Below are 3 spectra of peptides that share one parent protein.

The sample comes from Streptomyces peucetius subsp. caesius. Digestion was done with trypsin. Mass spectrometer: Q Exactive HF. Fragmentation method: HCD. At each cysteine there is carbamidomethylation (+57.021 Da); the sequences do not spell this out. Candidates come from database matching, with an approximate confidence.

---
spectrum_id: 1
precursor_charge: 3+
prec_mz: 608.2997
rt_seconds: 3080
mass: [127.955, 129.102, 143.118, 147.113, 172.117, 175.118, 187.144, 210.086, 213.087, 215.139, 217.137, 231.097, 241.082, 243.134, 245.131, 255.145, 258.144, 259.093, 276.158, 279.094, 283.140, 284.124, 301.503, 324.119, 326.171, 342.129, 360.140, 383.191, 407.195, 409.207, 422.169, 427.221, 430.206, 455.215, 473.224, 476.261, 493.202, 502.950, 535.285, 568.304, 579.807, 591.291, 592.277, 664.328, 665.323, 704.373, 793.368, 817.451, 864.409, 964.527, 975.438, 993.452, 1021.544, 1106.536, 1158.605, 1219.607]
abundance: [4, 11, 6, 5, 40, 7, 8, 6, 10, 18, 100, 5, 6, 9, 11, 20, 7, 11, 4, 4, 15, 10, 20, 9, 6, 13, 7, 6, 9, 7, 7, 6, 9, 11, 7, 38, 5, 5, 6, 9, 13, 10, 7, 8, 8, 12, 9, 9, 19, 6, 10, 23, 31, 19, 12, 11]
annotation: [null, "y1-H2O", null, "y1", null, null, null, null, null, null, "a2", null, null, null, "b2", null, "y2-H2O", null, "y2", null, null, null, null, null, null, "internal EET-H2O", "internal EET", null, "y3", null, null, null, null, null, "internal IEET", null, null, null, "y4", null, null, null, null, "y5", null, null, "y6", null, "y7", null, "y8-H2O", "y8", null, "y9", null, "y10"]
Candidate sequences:
  MIEETLLEAEEKMEK: 99%

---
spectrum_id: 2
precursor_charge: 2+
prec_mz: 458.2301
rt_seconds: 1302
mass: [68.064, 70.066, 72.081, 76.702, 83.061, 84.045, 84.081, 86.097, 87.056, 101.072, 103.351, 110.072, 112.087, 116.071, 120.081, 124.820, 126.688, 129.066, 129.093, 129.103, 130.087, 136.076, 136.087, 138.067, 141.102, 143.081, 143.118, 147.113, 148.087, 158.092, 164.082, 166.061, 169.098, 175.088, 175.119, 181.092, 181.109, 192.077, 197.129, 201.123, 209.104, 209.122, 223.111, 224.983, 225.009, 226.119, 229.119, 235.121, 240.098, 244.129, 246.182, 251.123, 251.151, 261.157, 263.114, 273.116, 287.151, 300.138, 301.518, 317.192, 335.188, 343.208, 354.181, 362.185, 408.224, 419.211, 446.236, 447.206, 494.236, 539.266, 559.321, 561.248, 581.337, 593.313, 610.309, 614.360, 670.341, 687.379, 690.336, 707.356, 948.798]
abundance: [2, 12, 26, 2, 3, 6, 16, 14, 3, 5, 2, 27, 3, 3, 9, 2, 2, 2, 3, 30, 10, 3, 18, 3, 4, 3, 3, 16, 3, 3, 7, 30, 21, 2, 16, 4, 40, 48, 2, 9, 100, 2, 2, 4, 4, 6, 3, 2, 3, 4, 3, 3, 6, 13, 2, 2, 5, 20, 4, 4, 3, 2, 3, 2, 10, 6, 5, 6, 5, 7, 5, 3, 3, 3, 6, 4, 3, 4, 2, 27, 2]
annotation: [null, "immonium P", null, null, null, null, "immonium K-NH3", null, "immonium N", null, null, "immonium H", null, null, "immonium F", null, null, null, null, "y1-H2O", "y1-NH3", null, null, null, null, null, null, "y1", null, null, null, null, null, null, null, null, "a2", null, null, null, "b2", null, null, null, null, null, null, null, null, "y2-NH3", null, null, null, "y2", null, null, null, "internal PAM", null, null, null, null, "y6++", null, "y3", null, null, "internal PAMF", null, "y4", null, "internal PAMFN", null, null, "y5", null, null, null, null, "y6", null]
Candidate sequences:
  AHPAMFNK: 99%

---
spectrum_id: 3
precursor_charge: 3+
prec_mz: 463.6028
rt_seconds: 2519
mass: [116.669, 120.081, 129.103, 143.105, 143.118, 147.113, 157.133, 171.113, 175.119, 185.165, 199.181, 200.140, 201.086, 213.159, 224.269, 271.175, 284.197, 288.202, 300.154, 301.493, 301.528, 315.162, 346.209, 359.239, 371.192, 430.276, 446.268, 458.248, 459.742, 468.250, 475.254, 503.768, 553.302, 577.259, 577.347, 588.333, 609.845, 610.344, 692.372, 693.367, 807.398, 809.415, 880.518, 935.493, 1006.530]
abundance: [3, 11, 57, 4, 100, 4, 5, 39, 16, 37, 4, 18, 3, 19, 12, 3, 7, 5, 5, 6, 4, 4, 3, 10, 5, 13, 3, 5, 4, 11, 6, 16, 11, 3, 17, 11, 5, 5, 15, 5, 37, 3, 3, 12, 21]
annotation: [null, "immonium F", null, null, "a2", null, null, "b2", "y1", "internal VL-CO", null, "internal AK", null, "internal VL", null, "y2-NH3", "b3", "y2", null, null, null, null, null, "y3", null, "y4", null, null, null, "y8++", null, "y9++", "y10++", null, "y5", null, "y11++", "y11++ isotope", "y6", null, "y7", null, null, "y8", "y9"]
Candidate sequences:
  AVLVAKDDFAAIR: 99%
Probable second peptide in the scan: AVEAVSGALLEQAK (3+), giving y1 147.113, b3 300.154, y3 346.209, b4 371.192, y5 588.333

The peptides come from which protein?
Ribosome-recycling factor (frr, A0ABY6IET0).

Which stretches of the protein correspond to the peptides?
MIEETLLEAEEKMEK (1-15), AVLVAKDDFAAIR (16-28), AHPAMFNK (32-39).

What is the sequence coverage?
Coverage by residue: 36 of 185 (19%).